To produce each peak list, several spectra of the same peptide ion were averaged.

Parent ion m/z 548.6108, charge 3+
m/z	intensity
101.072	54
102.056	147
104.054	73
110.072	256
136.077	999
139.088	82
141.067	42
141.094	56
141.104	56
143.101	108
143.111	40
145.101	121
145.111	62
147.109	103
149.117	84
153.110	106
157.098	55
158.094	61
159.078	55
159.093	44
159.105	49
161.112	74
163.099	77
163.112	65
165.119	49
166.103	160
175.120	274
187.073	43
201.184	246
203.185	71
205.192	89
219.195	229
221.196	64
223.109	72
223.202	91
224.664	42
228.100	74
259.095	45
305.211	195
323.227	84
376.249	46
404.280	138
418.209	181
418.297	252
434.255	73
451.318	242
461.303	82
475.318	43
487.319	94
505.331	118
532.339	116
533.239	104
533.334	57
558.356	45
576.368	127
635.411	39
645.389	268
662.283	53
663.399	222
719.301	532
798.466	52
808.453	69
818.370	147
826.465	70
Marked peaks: imm E at 102.056, imm Y at 136.077, int. SA-18 at 141.067, int. VG at 157.098, y1-17 at 158.094, int. SA at 159.078, y1 at 175.120, int. GE at 187.073, cleaved tag at 305.211, y3 at 418.209, b1 at 418.297, b2-18 at 487.319, b2 at 505.331, y4 at 533.239, b3-18 at 558.356, b3 at 576.368, a4 at 635.411, b4-18 at 645.389, y5 at 662.283, b4 at 663.399, y6 at 719.301, a5 at 798.466, b5-18 at 808.453, y7 at 818.370, b5 at 826.465
Likeliest peptide: [+304.2054]-LSASYVGEDNER
Estimated probability: 99%
Modified residues: an iTRAQ 8-plex tag on the N-terminus; Formula: C62[13C]7H110N19[15N]O26; Theoretical neutral mass: 1642.8105 Da; Intensity explained: 54%; Backbone bonds with an ion: 10 of 11; Stretches of unproven order: N10-E11

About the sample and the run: Source species: Escherichia coli. MS/MS fragmentation: HCD.